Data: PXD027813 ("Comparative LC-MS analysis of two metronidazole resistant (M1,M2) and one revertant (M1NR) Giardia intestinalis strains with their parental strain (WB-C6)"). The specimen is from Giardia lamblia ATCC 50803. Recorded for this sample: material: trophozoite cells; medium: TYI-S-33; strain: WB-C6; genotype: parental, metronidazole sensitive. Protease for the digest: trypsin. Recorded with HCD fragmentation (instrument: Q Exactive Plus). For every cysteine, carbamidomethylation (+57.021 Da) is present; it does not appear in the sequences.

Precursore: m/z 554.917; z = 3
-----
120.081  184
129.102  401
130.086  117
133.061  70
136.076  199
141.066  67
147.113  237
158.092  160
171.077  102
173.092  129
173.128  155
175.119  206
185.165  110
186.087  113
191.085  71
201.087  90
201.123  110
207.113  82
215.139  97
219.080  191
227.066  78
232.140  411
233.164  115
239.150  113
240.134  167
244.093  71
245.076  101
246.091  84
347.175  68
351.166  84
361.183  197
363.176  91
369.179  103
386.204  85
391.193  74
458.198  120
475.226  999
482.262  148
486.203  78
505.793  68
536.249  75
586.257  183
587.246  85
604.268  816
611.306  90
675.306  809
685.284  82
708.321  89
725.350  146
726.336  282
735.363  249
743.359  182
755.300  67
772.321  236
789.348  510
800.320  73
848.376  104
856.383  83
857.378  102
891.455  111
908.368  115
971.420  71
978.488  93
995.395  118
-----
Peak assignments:
b2-18^2 120.08
y1-17 158.09
internal AE-28 173.09
y1 175.12
internal NA 186.09
internal AE 201.09
internal ED-18 227.07
y2 232.14
b2-18 239.15
b2-17 240.13
internal EN 244.09
internal ED 245.08
internal MN 246.09
y3 361.18
b6-18^2 363.18
b3-17 369.18
b3 386.20
y4-17 458.20
y4 475.23
b4-17 482.26
y5-18 586.26
y5-17 587.25
y5 604.27
b5-17 611.31
y6 675.31
b6-18 725.35
b6-17 726.34
b6 743.36
y7-17 772.32
y7 789.35
b7-18 856.38
b7-17 857.38
b8-17 971.42
Possible sequences:
  QKEIEDMNAENEGR, 0.99
PTMs: none; Formula: C65H107N21O28S; Monoisotopic mass: 1661.7315 Da; Matched intensity: 66%; Backbone bonds with an ion: 9 of 13; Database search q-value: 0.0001; Species: Giardia intestinalis; Measured neutral mass: 1661.729 Da